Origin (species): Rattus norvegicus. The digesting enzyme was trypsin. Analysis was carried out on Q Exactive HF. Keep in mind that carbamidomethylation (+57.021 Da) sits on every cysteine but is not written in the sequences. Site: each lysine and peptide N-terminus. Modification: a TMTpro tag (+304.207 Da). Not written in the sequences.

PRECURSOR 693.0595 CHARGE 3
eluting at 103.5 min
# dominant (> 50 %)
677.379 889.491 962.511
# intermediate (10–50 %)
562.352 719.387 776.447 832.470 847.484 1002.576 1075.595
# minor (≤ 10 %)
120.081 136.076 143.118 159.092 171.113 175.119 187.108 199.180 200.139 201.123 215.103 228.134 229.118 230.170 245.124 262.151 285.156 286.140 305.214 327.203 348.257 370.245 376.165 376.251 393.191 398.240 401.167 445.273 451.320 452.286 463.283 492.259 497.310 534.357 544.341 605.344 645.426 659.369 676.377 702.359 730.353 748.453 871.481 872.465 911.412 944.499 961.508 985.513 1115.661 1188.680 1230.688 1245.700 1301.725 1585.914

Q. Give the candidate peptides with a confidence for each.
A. ASVDVADLIGLNLVMSR
Probability correct: 0.99

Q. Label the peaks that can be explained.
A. 175.12 = y1 +R; 262.15 = y2 +S; 393.19 = y3 +M; 492.26 = y4 +V; 605.34 = y5 +L; 719.39 = y6 +N; 832.47 = y7 +L; 889.49 = y8 +G; 1002.58 = y9 +I; 1115.66 = y10 +L; 1230.69 = y11 +D; 1301.73 = y12 +A; 376.25 = b1 +A; 463.28 = b2 +S; 562.35 = b3 +V; 677.38 = b4 +D; 776.45 = b5 +V; 847.48 = b6 +A; 962.51 = b7 +D; 1075.60 = b8 +L; 1188.68 = b9 +I; 1245.70 = b10 +G; 1585.91 = b13 +LNL; 245.12 = y2-NH3; 376.17 = y3-NH3; 702.36 = y6-NH3; 871.48 = y8-H2O; 872.47 = y8-NH3; 445.27 = b2-H2O; 544.34 = b3-H2O; 659.37 = b4-H2O; 944.50 = b7-H2O; 348.26 = a1; 534.36 = a3; 748.45 = a5; 143.12 = internal VA-CO; 171.11 = internal VA; 187.11 = internal SV; 200.14 = internal LN-CO; 201.12 = internal DL-CO; 215.10 = internal VD; 228.13 = internal LN; 229.12 = internal DL; 285.16 = internal GLN; 286.14 = internal DVA; 327.20 = internal NLV; 398.24 = internal IGLN; 401.17 = internal DVAD; 305.21 = intact tag

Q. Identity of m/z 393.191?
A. m/z 393.191 is y3: the last 3 residues (MSR), charge 1+.

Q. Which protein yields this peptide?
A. BOS complex subunit TMEM147 (Tmem147, Q2TA63), residues 74 to 90; the same sequence is also encoded elsewhere (other genes: 1).